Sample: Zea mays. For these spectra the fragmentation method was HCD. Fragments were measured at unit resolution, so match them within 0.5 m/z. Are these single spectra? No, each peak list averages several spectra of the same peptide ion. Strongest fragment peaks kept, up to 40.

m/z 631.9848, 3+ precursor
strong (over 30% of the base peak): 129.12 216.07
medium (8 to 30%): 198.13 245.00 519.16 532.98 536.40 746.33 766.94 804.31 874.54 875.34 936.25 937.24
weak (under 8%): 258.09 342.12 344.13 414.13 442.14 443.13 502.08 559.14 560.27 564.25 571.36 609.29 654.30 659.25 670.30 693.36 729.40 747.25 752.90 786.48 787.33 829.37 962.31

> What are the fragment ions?
y5+ (560.27), y7+ +DE (804.31), b2+ +KS (216.07), b5+ +STD (519.16), b7+ +QV (746.33), b8+ +E (875.34), b9+ +S (962.31), b14++ (766.94), y1-H2O+ (129.12), y2-NH3+ (258.09), y3-H2O+ (344.13), b2-H2O+ (198.13), b16++ or y16-H2O++ (874.54), b7+ M+1 (747.25)

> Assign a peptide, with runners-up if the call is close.
KSSTDQVESKDEVVSKQ
Estimated confidence: 0.99

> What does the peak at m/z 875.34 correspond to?
m/z 875.34 is due to b8+, that is, the first 8 residues (KSSTDQVE), charge 1+.

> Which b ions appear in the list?
b2, b5, b7, b8, b9 and b14.

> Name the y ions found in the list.
y5 and y7.